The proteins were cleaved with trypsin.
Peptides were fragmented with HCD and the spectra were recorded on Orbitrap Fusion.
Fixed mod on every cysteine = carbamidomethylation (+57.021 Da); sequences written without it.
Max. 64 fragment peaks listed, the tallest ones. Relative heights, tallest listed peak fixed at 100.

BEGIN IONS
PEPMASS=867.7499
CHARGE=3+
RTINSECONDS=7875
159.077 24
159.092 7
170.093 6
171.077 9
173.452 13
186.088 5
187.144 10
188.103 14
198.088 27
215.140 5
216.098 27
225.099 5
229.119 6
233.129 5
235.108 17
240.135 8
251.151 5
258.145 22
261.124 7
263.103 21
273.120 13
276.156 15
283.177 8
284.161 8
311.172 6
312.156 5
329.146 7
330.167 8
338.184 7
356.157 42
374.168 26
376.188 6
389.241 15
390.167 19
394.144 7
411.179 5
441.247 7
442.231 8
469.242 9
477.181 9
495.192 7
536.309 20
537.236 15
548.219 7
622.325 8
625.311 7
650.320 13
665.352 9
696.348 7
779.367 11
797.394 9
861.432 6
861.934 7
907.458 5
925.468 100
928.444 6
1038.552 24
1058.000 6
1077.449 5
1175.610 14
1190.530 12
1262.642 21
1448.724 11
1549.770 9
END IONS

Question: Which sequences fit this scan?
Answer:
#1 SANTIDFMTATWSHLPYEFLEK, near certain, 99%

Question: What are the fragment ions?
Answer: 925.468 is y_7, 356.157 is b_4-H2O, 198.088 is int. NT-H2O, 216.098 is int. NT, 374.168 is b_4, 159.077 is b_2, 1038.552 is y_8, 258.145 is y_2-H2O, 1262.642 is y_10, 263.103 is int. DF, 536.309 is y_4, 390.167 is int. PYE, 235.108 is int. DF-CO, 276.156 is y_2, 537.236 is int. PYEF, 389.241 is y_3, 188.103 is int. NT-CO, 1175.610 is y_9, 650.320 is int. PYEFL, 273.120 is b_3, 779.367 is int. PYEFLE, 1448.724 is y_11, 187.144 is int. TI-CO, 469.242 is b_5-H2O, 1549.770 is y_12, 665.352 is y_5, 330.167 is int. TID, 159.092 is Imm-W, 261.124 is int. PY, 338.184 is int. SHL, 861.934 is y_14++ isotope, 394.144 is int. DFM, 495.192 is int. DFMT, 1058.000 is y_17++, 376.188 is int. IDF, 229.119 is int. ID, 861.432 is y_14++, 907.458 is y_7-H2O, 233.129 is int. PY-CO, 251.151 is int. HL, 312.156 is int. TID-H2O, 225.099 is int. SH, 215.140 is int. TI, 411.179 is int. WSH, 186.088 is int. AN